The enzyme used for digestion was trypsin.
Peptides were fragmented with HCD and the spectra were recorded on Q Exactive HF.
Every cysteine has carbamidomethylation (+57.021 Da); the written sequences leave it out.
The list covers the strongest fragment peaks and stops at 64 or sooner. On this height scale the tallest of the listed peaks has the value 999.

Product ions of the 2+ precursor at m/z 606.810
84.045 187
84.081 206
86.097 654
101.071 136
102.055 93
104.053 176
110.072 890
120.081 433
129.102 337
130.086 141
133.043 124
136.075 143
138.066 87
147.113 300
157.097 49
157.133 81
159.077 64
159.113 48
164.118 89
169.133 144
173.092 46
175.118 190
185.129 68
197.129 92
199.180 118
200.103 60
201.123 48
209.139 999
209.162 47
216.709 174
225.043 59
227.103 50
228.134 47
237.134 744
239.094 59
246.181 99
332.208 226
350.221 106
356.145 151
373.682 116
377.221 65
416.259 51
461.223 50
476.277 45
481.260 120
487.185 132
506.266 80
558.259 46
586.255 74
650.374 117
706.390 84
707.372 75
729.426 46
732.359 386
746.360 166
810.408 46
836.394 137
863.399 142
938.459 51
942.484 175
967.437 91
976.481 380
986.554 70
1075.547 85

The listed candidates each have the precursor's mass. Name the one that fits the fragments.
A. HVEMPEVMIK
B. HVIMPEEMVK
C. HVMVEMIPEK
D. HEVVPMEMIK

HVIMPEEMVK, option B. b and y ions that find a matching peak: 4 for A, 13 for B, 4 for C and 2 for D.

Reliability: 99%
Annotation: 147.113 -> y1, 246.181 -> y2, 377.221 -> y3, 506.266 -> y4, 732.359 -> y6, 863.399 -> y7, 976.481 -> y8, 1075.547 -> y9, 237.134 -> b2, 350.221 -> b3, 481.260 -> b4, 836.394 -> b7, 967.437 -> b8, 129.102 -> y1-H2O, 130.086 -> y1-NH3, 332.208 -> b3-H2O, 209.139 -> a2, 227.103 -> internal PE, 356.145 -> internal PEE, 487.185 -> internal MPEE, 586.255 -> internal PEEMV, 84.045 -> imm. E-H2O, 84.081 -> imm. K-NH3, 86.097 -> imm. L/I, 102.055 -> imm. E, 104.053 -> imm. M, 110.072 -> imm. H
Probable second peptide in the scan: KENCIQCGFCSVQCPHAAVR, charge 4, m/z 606.02; its peaks: 175.118 -> y1, 416.259 -> y4, 650.374 -> y6, 810.408 -> y7, 938.459 -> y8